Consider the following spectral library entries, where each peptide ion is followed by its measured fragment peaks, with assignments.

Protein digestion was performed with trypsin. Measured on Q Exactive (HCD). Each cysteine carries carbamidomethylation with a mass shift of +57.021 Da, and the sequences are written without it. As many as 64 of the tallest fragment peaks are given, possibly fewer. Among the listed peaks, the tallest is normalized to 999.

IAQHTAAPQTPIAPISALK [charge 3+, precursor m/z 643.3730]
• 110.071=378 imm(H)
• 115.086=433
• 120.081=385
• 129.102=397 y(1)-H2O+
• 130.086=135 y(1)-NH3+
• 136.076=353
• 141.102=136
• 147.113=232 y(1)+
• 157.134=246 a(2)+
• 159.091=131
• 169.096=153
• 171.112=118
• 173.129=134
• 175.119=544
• 183.149=680
• 185.165=246
• 186.124=291
• 197.129=119
• 201.123=125 y(4)-NH3++
• 208.183=212
• 211.144=290
• 213.159=118
• 214.119=197
• 226.118=633
• 228.650=115
• 242.151=122
• 282.181=202 internal-PIA
• 283.140=113
• 298.176=121 internal-PIS
• 309.156=152
• 359.239=122
• 369.212=204 internal-APIS
• 373.698=109
• 381.187=160 internal-HTAA
• 418.265=155 y(4)+
• 422.716=218
• 431.233=519
• 455.293=197 y(9)++
• 456.293=285
• 482.299=124 internal-PISAL
• 543.322=475
• 580.290=140
• 604.316=176 b(6)-H2O+
• 622.328=229 b(6)+
• 628.401=600 y(6)+
• 636.346=715
• 656.404=272
• 675.355=177 b(7)-H2O+
• 693.367=999 b(7)+
• 699.436=623 y(7)+
• 714.416=118
• 727.443=116
• 747.381=137
• 764.402=407
• 783.323=431
• 812.518=186 y(8)+
• 818.403=191
• 861.455=939
• 896.408=433
• 909.575=560 y(9)+
• 918.475=144 b(9)+
• 932.487=230
• 995.475=283
• 1002.488=110 b(10)-NH3+
Est. probability: 0.99

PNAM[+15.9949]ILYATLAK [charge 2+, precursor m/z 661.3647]
• 110.072=82
• 115.087=76
• 120.081=148
• 125.071=79
• 129.102=470 y(1)-H2O+
• 130.086=311 y(1)-NH3+
• 136.075=213 imm(Y)
• 138.055=84
• 147.113=499 y(1)+
• 158.092=104
• 167.081=287
• 175.119=101
• 184.108=309 a(2)+
• 187.144=78 internal-TL-CO
• 200.139=146 y(2)-H2O+
• 208.033=64
• 212.102=999 b(2)+
• 215.103=98
• 215.139=76 internal-TL
• 218.149=490 y(2)+
• 219.079=115 internal-AM[+15.9949]
• 262.140=108
• 268.166=92
• 283.140=581 b(3)+
• 318.145=95
• 321.155=138
• 328.188=78
• 331.232=196 y(3)+
• 332.163=87 internal-AM[+15.9949]I
• 333.131=136
• 333.172=163
• 334.180=106
• 349.151=68
• 361.119=71
• 366.176=110 b(4)-CH4SO+
• 413.147=235 b(4)-NH3+
• 430.174=441 b(4)+
• 431.234=136
• 432.284=236 y(4)+
• 447.266=86
• 449.241=81 internal-LYAT
• 503.320=267 y(5)+
• 515.261=107 a(5)+
• 526.233=87 b(5)-NH3+
• 543.260=192 b(5)+
• 544.324=108
• 629.365=71 p-CH4SO++
• 639.318=76 b(6)-NH3+
• 644.325=69
• 656.343=170 b(6)+
• 666.381=425 y(6)+
• 698.368=78
• 779.464=542 y(7)+
• 819.412=102 b(7)+
• 890.441=89 b(8)+
• 892.552=308 y(8)+
• 973.475=166 b(9)-H2O+
• 975.591=153 y(9)-CH4SO+
• 1039.582=67 y(9)+
• 1046.622=266 y(10)-CH4SO+
• 1110.623=95 y(10)+
• 1160.655=144
• 1161.673=96
• 1224.662=79 y(11)+
Est. probability: 0.99